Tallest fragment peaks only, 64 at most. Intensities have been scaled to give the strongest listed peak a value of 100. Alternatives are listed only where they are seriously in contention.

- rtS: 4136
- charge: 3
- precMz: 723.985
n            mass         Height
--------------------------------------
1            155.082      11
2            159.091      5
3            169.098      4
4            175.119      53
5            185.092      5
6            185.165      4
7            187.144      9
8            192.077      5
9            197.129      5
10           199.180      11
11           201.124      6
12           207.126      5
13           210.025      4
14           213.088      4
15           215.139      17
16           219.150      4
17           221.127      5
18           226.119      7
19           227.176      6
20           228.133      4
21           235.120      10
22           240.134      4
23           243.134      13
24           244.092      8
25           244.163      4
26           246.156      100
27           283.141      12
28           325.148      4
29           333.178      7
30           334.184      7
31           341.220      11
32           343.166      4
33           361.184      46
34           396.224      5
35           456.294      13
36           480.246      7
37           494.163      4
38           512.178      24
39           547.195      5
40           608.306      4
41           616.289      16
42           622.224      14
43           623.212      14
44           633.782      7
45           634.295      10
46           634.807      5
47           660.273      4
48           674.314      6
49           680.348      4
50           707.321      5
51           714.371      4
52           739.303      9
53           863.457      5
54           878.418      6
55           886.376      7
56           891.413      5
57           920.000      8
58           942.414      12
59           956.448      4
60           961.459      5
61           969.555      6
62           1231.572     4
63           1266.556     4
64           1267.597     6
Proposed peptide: GPQLFHM(ox)DPSGTFVQC(triox)DAR (90%)
PTMs: oxidation on M7 and trioxidation on C16
Molecular formula: C91H136N26O32S2
Intensity explained: 57%
From protein: Proteasome subunit alpha type-5 (PSMA5, P28066)
Organism: Homo sapiens
Neutral mass: 2168.933 Da
Residues whose order the peaks leave open: G1-P2, F5-H6, M7-D8, P9-T12, V14-Q15
Fragment ions: 175.119 y1 | 246.156 y2 | 361.184 y3 | 512.178 y4 | 739.303 y6 | 886.376 y7 | 155.082 b2 | 283.141 b3 | 396.224 b4 | 680.348 b6 | 942.414 b8 | 494.163 y4-H2O | 622.224 y5-H2O | 623.212 y5-NH3 | 878.418 b8-CH4SO | 1266.556 b12-H2O | 633.782 b12-H2O 2+ | 707.321 b13-H2O 2+ | 185.092 int. PS | 213.088 int. DP | 226.119 int. PQ | 228.133 int. VQ | 547.195 int. FHM(ox)D

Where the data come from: Organism: Homo sapiens. Digest: trypsin. Spectra from Q Exactive Plus, fragmentation method HCD.